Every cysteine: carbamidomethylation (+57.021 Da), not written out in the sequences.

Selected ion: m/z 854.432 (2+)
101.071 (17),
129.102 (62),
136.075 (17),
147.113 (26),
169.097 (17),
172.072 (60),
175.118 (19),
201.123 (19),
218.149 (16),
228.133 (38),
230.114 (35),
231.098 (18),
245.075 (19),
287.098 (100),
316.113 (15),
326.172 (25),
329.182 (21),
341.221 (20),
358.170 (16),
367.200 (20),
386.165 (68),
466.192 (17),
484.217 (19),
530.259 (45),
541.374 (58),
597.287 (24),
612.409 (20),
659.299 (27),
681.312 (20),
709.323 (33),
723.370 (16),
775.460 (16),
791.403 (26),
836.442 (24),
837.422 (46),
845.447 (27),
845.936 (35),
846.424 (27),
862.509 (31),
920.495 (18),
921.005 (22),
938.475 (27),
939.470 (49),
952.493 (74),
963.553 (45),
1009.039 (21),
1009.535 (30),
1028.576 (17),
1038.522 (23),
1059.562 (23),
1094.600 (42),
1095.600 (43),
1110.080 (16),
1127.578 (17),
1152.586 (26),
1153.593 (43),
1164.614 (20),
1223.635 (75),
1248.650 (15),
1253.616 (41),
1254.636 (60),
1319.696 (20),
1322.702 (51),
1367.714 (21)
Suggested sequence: NGDVVEMTSYAPLLAK
Conf.: 0.99
Intensity explained: 38%; Bonds covered: 11 of 15; Observed mass: 1706.849 Da
Marked peaks:
101.071 (17) = ?,
129.102 (62) = y(1)-H2O,
136.075 (17) = imm Y,
147.113 (26) = y(1),
169.097 (17) = ?,
172.072 (60) = b(2),
175.118 (19) = ?,
201.123 (19) = y(2)-NH3,
218.149 (16) = y(2),
228.133 (38) = ?,
230.114 (35) = ?,
231.098 (18) = ?,
245.075 (19) = ?,
287.098 (100) = b(3),
316.113 (15) = ?,
326.172 (25) = ?,
329.182 (21) = ?,
341.221 (20) = ?,
358.170 (16) = a(4),
367.200 (20) = ?,
386.165 (68) = b(4),
466.192 (17) = ?,
484.217 (19) = ?,
530.259 (45) = ?,
541.374 (58) = y(5),
597.287 (24) = ?,
612.409 (20) = y(6),
659.299 (27) = ?,
681.312 (20) = ?,
709.323 (33) = ?,
723.370 (16) = ?,
775.460 (16) = ?,
791.403 (26) = ?,
836.442 (24) = ?,
837.422 (46) = ?,
845.447 (27) = ?,
845.936 (35) = ?,
846.424 (27) = ?,
862.509 (31) = y(8),
920.495 (18) = ?,
921.005 (22) = ?,
938.475 (27) = ?,
939.470 (49) = ?,
952.493 (74) = ?,
963.553 (45) = y(9),
1009.039 (21) = ?,
1009.535 (30) = ?,
1028.576 (17) = ?,
1038.522 (23) = ?,
1059.562 (23) = ?,
1094.600 (42) = y(10),
1095.600 (43) = y(10) M+1,
1110.080 (16) = ?,
1127.578 (17) = ?,
1152.586 (26) = ?,
1153.593 (43) = ?,
1164.614 (20) = ?,
1223.635 (75) = y(11),
1248.650 (15) = ?,
1253.616 (41) = ?,
1254.636 (60) = ?,
1319.696 (20) = ?,
1322.702 (51) = y(12),
1367.714 (21) = ?

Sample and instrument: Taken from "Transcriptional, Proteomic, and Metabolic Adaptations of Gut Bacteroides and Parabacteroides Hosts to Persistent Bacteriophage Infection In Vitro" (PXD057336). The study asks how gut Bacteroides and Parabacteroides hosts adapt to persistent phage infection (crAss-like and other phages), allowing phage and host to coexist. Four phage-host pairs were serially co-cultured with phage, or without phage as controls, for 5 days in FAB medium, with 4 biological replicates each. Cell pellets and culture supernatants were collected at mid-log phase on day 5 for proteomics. Digestion: trypsin. These are HCD spectra acquired on Orbitrap Exploris 480.